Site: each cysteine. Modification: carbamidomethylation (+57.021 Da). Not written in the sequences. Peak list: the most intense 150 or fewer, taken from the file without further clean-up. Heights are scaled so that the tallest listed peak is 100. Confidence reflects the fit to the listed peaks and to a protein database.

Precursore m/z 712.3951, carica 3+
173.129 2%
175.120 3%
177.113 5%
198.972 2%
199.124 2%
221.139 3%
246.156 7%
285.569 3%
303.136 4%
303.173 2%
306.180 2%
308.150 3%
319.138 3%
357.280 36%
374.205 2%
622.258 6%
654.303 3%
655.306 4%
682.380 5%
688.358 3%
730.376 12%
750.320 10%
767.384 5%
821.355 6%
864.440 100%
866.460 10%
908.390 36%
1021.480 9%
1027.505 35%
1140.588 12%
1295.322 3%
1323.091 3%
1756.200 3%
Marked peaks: 175.120 [y1 +R], 246.156 [y2 +A], 654.303 [y6], 767.384 [y7 +L], 864.440 [y8 +P], 1027.505 [y9 +Y], 1140.588 [y10 +I], 374.205 [internal IYP]
Best candidate: QNVVLGALSIIYPLYMGGAR (0.45); alternatively QNVVIGALSIIYPLYMGGAR (0.45)
Mass alone cannot separate the I and L versions.
Neutral mass: 2134.163 Da
Probably co-isolated: NPYELLVATILSAQCTDAR, charge 3, m/z 712.37; its peaks: 622.258 [y5], 730.376 [b6], 750.320 [y6], 821.355 [y7], 908.390 [y8], 1021.480 [y9]

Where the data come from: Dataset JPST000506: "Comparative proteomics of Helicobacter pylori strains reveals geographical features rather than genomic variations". enzyme=trypsin.